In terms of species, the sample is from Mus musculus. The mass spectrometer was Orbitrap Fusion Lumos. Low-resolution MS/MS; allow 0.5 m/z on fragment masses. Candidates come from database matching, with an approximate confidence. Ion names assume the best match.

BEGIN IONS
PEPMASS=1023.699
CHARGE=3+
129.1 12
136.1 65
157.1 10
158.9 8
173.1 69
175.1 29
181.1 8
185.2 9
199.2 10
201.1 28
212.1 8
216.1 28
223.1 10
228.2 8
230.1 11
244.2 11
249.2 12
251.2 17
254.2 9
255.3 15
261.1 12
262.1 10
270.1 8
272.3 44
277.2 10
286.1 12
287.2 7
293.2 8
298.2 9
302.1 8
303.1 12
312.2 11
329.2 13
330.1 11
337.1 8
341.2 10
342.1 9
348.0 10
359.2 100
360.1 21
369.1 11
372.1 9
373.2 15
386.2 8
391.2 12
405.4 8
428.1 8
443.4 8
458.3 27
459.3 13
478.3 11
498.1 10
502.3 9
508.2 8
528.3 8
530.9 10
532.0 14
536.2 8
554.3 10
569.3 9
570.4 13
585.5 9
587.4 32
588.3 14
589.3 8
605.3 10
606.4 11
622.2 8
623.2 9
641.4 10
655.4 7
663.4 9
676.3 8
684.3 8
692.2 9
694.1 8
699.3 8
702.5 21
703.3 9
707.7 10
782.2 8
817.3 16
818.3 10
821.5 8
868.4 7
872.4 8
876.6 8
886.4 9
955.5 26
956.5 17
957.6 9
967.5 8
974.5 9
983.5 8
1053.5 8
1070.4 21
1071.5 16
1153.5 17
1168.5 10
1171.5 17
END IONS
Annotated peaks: none
Ranked matches: no peptide assigned
Neutral mass: 3068.075 Da